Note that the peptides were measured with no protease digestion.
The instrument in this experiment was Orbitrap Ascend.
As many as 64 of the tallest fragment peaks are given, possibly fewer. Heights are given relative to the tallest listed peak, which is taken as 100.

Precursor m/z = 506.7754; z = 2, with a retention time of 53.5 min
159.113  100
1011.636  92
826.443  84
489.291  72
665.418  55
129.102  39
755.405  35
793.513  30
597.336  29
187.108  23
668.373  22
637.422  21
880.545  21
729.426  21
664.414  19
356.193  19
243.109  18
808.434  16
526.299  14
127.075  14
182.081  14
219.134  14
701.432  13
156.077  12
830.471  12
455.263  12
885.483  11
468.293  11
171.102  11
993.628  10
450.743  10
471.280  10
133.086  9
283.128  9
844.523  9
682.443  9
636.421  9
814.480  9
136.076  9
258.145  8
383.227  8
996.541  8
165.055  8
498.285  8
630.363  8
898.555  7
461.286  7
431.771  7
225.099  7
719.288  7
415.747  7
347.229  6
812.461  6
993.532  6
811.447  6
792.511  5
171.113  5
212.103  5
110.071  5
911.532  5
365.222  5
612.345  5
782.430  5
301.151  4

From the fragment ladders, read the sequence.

A neutral mass of 1011.536 Da follows from the precursor at m/z 506.7754 with charge 2+.

The y ions, taken from the C-terminus, build up from water plus a proton (19.018):
y1 156.077: +137.059 = H
y2 243.109: +87.032 = S
y3 356.193: +113.084 = L/I
y4 455.263: +99.070 = V
y5 526.299: +71.036 = A
y6 597.336: +71.037 = A
y7 668.373: +71.037 = A
y8 755.405: +87.032 = S
y9 826.443: +71.038 = A
Remainder from the last y ion to MH+: 186.10 = a gap that could be S + V

Reading the b ions from the N-terminus, with a proton (1.007) as the start:
b2 187.108: +186.101 = a gap that could be S + V
b3 258.145: +71.037 = A

From these steps alone: (186.101 Da)ASAAAVLSH. L = Leu or Ile.

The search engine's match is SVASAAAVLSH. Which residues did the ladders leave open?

Gap 186.101 -> SV (186.100)
The whole peptide comes to 1011.535 Da, against 1011.536 measured.

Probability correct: 99%
Fragment ions: 156.077 -> y1; 243.109 -> y2; 356.193 -> y3; 455.263 -> y4; 526.299 -> y5; 597.336 -> y6; 668.373 -> y7; 755.405 -> y8; 826.443 -> y9; 187.108 -> b2; 258.145 -> b3; 225.099 -> y2-18; 808.434 -> y9-18; 159.113 -> a2; 301.151 -> int. ASAA; 110.071 -> immonium H
Probable second peptide in the scan: RPTLPVKSL/2 at m/z 505.82, with 219.134 -> y2; 347.229 -> y3; 468.293 -> b4; 664.414 -> b6; 792.511 -> b7